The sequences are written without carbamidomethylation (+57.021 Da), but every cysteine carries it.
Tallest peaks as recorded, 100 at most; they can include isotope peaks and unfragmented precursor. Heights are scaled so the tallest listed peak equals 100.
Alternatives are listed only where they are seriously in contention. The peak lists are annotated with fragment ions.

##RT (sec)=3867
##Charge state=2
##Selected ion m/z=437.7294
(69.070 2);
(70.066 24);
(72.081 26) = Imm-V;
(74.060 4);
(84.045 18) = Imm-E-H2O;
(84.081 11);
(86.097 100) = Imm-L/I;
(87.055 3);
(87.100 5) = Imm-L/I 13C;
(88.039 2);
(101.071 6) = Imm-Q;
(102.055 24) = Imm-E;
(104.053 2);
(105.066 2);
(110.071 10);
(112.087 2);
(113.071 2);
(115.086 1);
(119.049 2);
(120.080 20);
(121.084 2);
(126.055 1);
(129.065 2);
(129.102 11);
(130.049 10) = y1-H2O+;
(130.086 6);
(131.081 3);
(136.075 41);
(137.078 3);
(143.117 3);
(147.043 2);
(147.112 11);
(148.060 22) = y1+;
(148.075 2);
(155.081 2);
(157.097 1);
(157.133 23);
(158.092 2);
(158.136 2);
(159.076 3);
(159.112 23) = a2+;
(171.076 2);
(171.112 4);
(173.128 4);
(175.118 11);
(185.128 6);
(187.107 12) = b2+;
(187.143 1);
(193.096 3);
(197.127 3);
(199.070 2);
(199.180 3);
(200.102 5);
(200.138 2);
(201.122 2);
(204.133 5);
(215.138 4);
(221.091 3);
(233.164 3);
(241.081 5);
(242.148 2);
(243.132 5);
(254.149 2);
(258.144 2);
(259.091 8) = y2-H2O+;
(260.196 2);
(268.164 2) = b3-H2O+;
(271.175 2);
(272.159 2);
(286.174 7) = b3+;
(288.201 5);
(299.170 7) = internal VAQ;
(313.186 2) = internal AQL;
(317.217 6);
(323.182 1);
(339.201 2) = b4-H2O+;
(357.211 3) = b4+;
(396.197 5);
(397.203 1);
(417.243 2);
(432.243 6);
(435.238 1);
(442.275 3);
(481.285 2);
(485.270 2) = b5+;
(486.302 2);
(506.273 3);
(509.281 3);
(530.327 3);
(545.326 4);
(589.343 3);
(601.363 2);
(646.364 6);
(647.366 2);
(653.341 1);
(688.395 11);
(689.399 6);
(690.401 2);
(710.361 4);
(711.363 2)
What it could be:
1) SVVAQLEE [good, 95%]
Mods: none
Chemical formula: C37H63N9O15
Calculated mass: 873.4444 Da
Precursor mass error: -0.1 ppm
Intensity explained: 42%
Protein: Mixed lineage kinase domain like pseudokinase (MLKL, A0A671U7C3)
Residues: 463-470
Measured neutral mass: 873.444 Da
Order taken from the database: S1-V2, L6-E7
Probable second peptide in the scan: TGIALEIR (2+), giving 159.076: b2+, 175.118: y1+, 272.159: b3+, 288.201: y2+, 417.243: y3+, 530.327: y4+, 601.363: y5+

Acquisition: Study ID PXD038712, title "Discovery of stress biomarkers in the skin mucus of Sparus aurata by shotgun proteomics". Sample organism: Sparus aurata. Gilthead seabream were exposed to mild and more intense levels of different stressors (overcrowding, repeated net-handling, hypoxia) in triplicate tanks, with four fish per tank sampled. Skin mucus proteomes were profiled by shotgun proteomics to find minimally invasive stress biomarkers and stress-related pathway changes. Recorded for this sample: material: skin mucus; treatment: hypoxia. Cleaved with trypsin. Recorded on Q Exactive.